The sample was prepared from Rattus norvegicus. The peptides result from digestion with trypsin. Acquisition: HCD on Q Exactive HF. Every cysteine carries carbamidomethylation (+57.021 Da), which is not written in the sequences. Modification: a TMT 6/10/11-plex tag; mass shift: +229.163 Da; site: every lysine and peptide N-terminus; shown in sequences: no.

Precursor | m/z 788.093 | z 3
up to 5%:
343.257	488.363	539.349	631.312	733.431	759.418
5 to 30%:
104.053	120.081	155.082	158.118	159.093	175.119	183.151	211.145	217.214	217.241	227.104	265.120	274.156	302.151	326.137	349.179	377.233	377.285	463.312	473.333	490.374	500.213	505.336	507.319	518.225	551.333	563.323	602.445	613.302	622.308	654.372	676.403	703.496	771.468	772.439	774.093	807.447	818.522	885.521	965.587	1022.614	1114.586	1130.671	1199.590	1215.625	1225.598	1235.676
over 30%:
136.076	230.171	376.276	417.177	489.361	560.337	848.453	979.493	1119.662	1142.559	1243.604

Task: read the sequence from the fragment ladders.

Precursor at m/z 788.093 and 3+, hence neutral mass 2361.257 Da.

y-ion ladder, read starting at the C-terminus, from H2O plus a proton (19.018):
y1 376.276: +357.258 = K(+229.16)
y2 489.361: +113.085 = L/I
y3 602.445: +113.084 = L/I
y4 703.496: +101.051 = T
y5 818.522: +115.026 = D
y6 965.587: +147.065 = F
y7 1022.614: +57.027 = G
y8 1119.662: +97.048 = P
From the last y ion to the intact peptide (MH+): 1242.60 = a gap (residues unknown)

b series from the N-terminal end, starting value H+ (1.007):
b2 563.323: +562.316 = perhaps F + W, after taking off the terminal +229.16 (order unknown)
b3 676.403: +113.080 = L/I
b4 733.431: +57.028 = G
b5 848.453: +115.022 = D
b6 979.493: +131.040 = M
b7 1142.559: +163.066 = Y
b8 1243.604: +101.045 = T

So far the sequence reads (562.316 Da)LGDMYTPGFDTLLK, with masses in place of the unread parts. L = Leu or Ile.

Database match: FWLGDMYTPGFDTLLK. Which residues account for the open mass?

- (tmt)-FW: calculated 562.311, observed 562.316
Calculated mass 2361.248 Da; observed 2361.257 Da.

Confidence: 99%
Labelled peaks: {"y1+": 376.28, "y2+": 489.36, "y3+": 602.45, "y4+": 703.50, "y5+": 818.52, "y6+": 965.59, "y7+": 1022.61, "y8+": 1119.66, "y8++": 560.34, "b2+": 563.32, "b3+": 676.40, "b4+": 733.43, "b5+": 848.45, "b6+": 979.49, "b7+": 1142.56, "b8+": 1243.60, "y8-H2O++": 551.33, "b8-H2O+": 1225.60, "internal-PG": 155.08, "internal-YT": 265.12, "internal-PGF": 302.15, "internal-PGFD": 417.18, "internal-PGFDT": 518.23, "internal-PGFDTL": 631.31, "immonium M": 104.05, "immonium F": 120.08, "immonium Y": 136.08, "immonium W": 159.09, "cleaved tag": 230.17}